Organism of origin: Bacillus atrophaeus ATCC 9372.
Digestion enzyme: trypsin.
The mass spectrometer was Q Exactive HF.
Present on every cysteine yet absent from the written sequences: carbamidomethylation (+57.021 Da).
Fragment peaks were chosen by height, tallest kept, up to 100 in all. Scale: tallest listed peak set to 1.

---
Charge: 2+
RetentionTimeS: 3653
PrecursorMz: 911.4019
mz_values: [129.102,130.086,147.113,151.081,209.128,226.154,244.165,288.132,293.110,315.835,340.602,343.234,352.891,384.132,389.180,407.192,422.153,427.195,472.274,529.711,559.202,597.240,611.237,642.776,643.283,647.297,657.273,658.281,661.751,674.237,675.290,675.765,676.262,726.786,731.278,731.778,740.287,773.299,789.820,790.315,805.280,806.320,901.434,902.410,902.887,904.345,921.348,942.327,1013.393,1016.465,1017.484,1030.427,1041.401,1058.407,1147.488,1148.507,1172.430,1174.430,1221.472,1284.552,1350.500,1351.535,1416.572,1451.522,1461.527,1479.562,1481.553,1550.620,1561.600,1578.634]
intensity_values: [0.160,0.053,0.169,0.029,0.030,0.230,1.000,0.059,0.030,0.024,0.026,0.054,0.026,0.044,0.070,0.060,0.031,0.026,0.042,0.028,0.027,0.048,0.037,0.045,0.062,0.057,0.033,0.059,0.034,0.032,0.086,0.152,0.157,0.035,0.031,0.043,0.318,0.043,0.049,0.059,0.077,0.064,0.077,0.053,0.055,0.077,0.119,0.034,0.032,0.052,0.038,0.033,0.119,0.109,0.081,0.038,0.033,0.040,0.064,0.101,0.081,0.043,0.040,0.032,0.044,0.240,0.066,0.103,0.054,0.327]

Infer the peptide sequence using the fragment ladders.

Precursor: m/z 911.4019; charge: 2+; neutral mass: 1820.789 Da.

y-ion ladder, read starting at the C-terminus, from H2O plus a proton (19.018):
y1 147.113: +128.095 = K
y2 244.165: +97.052 = P
y3 343.234: +99.069 = V
y4 472.274: +129.040 = E
y? 901.434: +429.160 = a gap, not read here
y? 1016.465: +115.031 = D
y? 1147.488: +131.023 = M
y? 1284.552: +137.064 = H
Beyond the last y ion, up to the whole peptide (MH+): 537.24 = a gap, not read here

Beginning at a proton (1.007), read the b ions from the N-terminus:
b? 407.192: +406.185 = a gap, not read here
b? 675.290: +268.098 = possibly H + M (order not shown)
b? 806.320: +131.030 = M
b? 921.348: +115.028 = D
b? 1058.407: +137.059 = H
b? 1221.472: +163.065 = Y
b? 1350.500: +129.028 = E
b? 1479.562: +129.062 = E
b? 1578.634: +99.072 = V
Interval from the last b ion to the full peptide (MH+ less H2O): 225.15 = possibly K + P (order not shown)

b 407.192 plus y 1284.552 differs from the neutral mass plus two protons by 131.06 = M

Together the steps give {406.185}MHMDHYEEVPK, with each open stretch written as its mass.

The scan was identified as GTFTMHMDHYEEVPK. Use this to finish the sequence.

GTFT accounts for the 406.185 gap (calc. 406.185).
Total: 1820.786 Da calculated, 1820.789 Da from the precursor.

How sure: very high, 99%
Assigned peaks: y2 244.17 | b13 1578.63 | b12^2 740.29 | b12 1479.56 | y2-H2O 226.15 | y1 147.11 | y1-H2O 129.10 | b11^2 isotope 676.26 | b11^2 675.77 | b8 921.35 | b9 1058.41 | y10 1284.55 | b6 675.29 | y9 1147.49 | b11 1350.50 | y7 901.43 | b4-H2O 389.18 | b7 806.32 | b10 1221.47 | y10^2 isotope 643.28 | b4 407.19 | b3-H2O 288.13 | b13^2 isotope 790.32 | a6 647.30 | precursor-NH3^2 902.89 | y3 343.23 | y1-NH3 130.09 | precursor-H2O^2 902.41 | y8 1016.47 | b13^2 789.82 | y10^2 642.78 | b12-H2O 1461.53 | internal-HMD 384.13 | b12-H2O^2 isotope 731.78 | y4 472.27 | b10^2 611.24 | b6-H2O 657.27 | b12-H2O^2 731.28 | internal-YEE 422.15 | internal-YE 293.11 | b9^2 529.71